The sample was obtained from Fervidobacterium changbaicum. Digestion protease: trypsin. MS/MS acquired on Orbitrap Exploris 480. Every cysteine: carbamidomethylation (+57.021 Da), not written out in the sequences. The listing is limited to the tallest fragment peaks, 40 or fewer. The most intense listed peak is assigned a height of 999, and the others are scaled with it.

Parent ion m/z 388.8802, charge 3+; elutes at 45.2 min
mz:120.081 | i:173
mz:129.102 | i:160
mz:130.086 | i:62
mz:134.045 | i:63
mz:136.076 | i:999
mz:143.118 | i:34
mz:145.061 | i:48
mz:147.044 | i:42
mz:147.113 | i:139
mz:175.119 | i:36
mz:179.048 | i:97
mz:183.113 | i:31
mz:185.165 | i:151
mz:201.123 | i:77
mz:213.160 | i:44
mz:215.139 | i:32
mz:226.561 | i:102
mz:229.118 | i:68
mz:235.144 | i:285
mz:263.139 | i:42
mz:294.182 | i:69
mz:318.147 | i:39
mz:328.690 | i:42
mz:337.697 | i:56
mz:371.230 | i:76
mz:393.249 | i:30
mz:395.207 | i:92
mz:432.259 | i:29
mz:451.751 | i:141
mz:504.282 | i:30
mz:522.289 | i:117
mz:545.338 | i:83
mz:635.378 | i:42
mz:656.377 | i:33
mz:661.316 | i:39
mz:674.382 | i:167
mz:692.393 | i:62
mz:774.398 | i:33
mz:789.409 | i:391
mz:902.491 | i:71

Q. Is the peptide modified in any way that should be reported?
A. No.

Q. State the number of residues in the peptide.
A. Length: 9 residues.

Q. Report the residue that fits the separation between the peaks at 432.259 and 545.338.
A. It works out to 113.079, which fits leucine or isoleucine (L/I) (residue mass 113.084).

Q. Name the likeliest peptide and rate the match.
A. YVLDELREK
Probability correct: 99%
Other candidates: n/a

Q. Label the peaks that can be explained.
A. 129.102 is y1-H2O, 130.086 is y1-NH3, 136.076 is immonium Y, 147.113 is y1, 185.165 is internal-VL-CO, 201.123 is internal-LD-CO, 213.160 is internal-VL, 229.118 is internal-LD, 235.144 is a2, 263.139 is b2, 328.690 is y5-H2O 2+, 337.697 is y5 2+, 395.207 is y6 2+, 432.259 is y3, 451.751 is y7 2+, 545.338 is y4, 656.377 is y5-H2O, 674.382 is y5, 789.409 is y6, 902.491 is y7

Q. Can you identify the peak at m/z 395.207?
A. You are looking at y6 2+ at m/z 395.207, which corresponds to the last 6 residues (DELREK), charge 2+.

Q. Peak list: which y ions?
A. y1, y3, y4, y5, y6 and y7.

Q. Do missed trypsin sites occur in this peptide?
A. Cleavage did not occur after R7; the total is 1.

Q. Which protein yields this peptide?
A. Amidohydrolase (CBS1_01165, A0ABX5QUK1), residues 130 to 138.